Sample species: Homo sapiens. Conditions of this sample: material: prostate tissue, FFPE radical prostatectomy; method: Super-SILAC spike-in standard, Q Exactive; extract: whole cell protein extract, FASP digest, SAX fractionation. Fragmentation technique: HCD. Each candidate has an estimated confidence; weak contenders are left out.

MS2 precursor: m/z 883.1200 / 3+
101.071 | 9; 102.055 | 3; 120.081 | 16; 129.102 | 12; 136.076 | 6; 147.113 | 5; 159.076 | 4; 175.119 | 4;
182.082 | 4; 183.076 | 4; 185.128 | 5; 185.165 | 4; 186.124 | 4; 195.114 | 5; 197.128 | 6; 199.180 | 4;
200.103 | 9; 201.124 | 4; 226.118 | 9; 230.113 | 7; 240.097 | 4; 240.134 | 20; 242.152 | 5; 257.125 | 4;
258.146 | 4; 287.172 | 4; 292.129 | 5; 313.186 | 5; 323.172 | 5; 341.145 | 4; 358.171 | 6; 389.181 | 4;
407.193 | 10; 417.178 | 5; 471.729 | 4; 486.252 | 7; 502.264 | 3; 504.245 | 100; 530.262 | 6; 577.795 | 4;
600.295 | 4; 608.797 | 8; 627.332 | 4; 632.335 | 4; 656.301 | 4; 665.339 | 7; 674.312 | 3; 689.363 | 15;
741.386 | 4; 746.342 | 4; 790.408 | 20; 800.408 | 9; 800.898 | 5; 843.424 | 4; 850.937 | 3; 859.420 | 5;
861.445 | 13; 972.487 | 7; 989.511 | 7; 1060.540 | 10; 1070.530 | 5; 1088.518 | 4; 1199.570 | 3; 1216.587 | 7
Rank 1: ASVPDGFLSELTQQLAQATGKPPQY as its M+1 isotope
Confidence in the match: 0.90
Lower-ranked matches: none found
Elemental formula: C118H184N30O39
Matched intensity: 74%
Cleavages seen: 12 of 24
Species: Homo sapiens
Measured neutral mass: 2646.338 Da (M+1 peak)
Peaks accounted for:
101.071 | 9 imm. Q; 102.055 | 3 imm. E; 120.081 | 16 imm. F; 129.102 | 12 unassigned; 136.076 | 6 imm. Y; 147.113 | 5 unassigned; 159.076 | 4 b2; 175.119 | 4 unassigned;
182.082 | 4 y1; 183.076 | 4 unassigned; 185.128 | 5 int. LA; 185.165 | 4 unassigned; 186.124 | 4 int. GK; 195.114 | 5 int. PP; 197.128 | 6 int. VP; 199.180 | 4 unassigned;
200.103 | 9 int. AQ; 201.124 | 4 int. LS; 226.118 | 9 int. PQ; 230.113 | 7 int. TQ; 240.097 | 4 unassigned; 240.134 | 20 b3-H2O; 242.152 | 5 int. QL; 257.125 | 4 int. QQ;
258.146 | 4 b3; 287.172 | 4 int. TGK; 292.129 | 5 y2-H2O; 313.186 | 5 int. QLA; 323.172 | 5 int. PPQ; 341.145 | 4 unassigned; 358.171 | 6 int. TQQ; 389.181 | 4 y3-H2O;
407.193 | 10 y3; 417.178 | 5 int. PDGF; 471.729 | 4 unassigned; 486.252 | 7 y9-H2O(2+); 502.264 | 3 unassigned; 504.245 | 100 y4; 530.262 | 6 int. PDGFL; 577.795 | 4 unassigned;
600.295 | 4 unassigned; 608.797 | 8 unassigned; 627.332 | 4 unassigned; 632.335 | 4 y5; 656.301 | 4 b7-H2O; 665.339 | 7 unassigned; 674.312 | 3 b7; 689.363 | 15 y6;
741.386 | 4 unassigned; 746.342 | 4 unassigned; 790.408 | 20 y7; 800.408 | 9 unassigned; 800.898 | 5 unassigned; 843.424 | 4 unassigned; 850.937 | 3 unassigned; 859.420 | 5 unassigned;
861.445 | 13 y8; 972.487 | 7 y9-NH3; 989.511 | 7 y9; 1060.540 | 10 y10; 1070.530 | 5 unassigned; 1088.518 | 4 unassigned; 1199.570 | 3 unassigned; 1216.587 | 7 unassigned